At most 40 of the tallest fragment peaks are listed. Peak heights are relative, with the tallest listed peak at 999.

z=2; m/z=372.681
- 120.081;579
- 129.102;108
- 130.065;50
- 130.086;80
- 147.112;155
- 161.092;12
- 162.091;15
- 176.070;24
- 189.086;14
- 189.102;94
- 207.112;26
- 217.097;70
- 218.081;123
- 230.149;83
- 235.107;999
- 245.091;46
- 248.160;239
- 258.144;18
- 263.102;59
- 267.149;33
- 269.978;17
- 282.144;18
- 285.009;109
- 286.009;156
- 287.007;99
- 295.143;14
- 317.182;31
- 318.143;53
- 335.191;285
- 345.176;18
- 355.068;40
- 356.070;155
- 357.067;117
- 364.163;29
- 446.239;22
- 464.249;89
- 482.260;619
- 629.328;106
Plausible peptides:
- N[+0.9840]FFSTK | very high, 99%
Bond coverage: 5 of 5
Neutral mass: 743.347 Da
Peak labels:
- immonium F, 120.081
- y1-H2O, 129.102
- y1-NH3, 130.086
- y1, 147.112
- internal ST-CO, 161.092
- internal ST, 189.086
- y2-H2O, 230.149
- a2, 235.107
- b2-H2O, 245.091
- y2, 248.160
- b2, 263.102
- internal FF-CO, 267.149
- internal FF, 295.143
- y3-H2O, 317.182
- y3, 335.191
- y4-H2O, 464.249
- y4, 482.260
- y5, 629.328

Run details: Taxonomy: Homo sapiens. The peptides come from proteins digested with trypsin. Fragmentation technique: HCD.